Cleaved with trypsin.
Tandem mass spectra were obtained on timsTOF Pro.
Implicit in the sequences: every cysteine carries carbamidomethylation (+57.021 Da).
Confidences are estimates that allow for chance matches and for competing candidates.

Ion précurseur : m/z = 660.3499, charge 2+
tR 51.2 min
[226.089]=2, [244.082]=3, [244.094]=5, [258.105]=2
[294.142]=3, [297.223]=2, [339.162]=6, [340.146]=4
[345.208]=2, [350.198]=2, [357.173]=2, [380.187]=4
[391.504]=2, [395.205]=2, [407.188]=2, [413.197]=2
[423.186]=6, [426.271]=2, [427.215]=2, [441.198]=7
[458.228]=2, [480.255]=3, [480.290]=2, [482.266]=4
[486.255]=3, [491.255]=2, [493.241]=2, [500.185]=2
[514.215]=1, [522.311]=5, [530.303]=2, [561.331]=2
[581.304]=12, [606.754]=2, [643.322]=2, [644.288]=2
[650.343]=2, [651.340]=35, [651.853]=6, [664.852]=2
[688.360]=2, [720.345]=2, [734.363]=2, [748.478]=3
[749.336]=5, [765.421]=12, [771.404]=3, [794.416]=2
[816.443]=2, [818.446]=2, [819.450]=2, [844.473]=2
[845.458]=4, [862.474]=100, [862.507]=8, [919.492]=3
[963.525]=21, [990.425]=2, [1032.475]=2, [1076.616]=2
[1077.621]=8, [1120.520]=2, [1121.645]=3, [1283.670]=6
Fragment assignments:
  480.26 y4
  581.30 y5
  765.42 y7
  862.47 y8
  963.53 y9
  482.27 y9²⁺
  1076.62 y10
  244.09 b2
  357.17 b3
  458.23 b4
  844.47 y8-H2O
  845.46 y8-NH3
  530.30 y10-NH3²⁺
  339.16 b3-H2O
  340.15 b3-NH3
  441.20 b4-NH3
  650.34 b6-H2O
  651.34 precursor-H2O²⁺
  427.22 DLTP internal
Candidate peptides:
- QDLTPLATAYAR, 99%
Modifications: none
Elemental formula: C58H94N16O19
Calculated mass: 1318.6881 Da
Explained intensity: 64%
Cleavages seen: 6 of 11
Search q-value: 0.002
Measured neutral mass: 1318.685 Da
Order not shown by the fragments: Q1-D2, L6-A7, A9-R12